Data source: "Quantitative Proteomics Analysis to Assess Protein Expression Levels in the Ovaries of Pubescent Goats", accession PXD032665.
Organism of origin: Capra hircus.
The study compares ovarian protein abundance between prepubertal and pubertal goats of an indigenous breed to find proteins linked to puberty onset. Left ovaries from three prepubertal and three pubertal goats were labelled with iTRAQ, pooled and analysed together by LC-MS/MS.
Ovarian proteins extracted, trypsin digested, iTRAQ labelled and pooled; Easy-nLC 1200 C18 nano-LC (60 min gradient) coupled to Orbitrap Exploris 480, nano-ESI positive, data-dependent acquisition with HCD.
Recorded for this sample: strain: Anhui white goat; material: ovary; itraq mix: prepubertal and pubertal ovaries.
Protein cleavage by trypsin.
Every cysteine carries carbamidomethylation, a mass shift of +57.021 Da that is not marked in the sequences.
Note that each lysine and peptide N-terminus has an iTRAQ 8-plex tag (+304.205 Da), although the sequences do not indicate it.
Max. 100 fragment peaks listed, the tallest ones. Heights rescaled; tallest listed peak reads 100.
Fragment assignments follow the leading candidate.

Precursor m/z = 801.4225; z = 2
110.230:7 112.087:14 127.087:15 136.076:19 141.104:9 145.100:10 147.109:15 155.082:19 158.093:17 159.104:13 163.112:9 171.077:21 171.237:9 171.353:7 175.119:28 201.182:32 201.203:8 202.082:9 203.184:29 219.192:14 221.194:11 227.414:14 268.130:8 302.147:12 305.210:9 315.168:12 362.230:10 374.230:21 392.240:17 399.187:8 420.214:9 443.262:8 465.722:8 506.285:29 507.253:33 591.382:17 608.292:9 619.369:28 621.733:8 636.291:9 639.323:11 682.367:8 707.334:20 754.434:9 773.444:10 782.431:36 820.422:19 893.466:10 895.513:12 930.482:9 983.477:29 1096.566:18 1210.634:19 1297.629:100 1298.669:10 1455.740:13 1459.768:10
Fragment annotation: 175.119 y1 +R, 420.214 y4 +TSG, 507.253 y5 +S, 636.291 y6 +E, 707.334 y7 +A, 820.422 y8 +I, 983.477 y9 +Y, 1096.566 y10 +L, 392.240 b1 +S, 506.285 b2 +N, 619.369 b3 +L, 782.431 b4 +Y, 895.513 b5 +I, 158.093 y1-NH3, 302.147 y3-NH3, 591.382 a3, 754.434 a4, 112.087 imm(R-NH3), 136.076 imm(Y), 305.210 intact tag
Possible sequences:
  SNLYIAESTSGR [0.99]
Formula: C61[13C]7H112N19[15N]O24; Calculated monoisotopic mass: 1600.8364 Da; Precursor mass error: -3.7 ppm; Intensity explained: 42%; Bond coverage: 9 of 11; Stretches of unproven order: T9-G11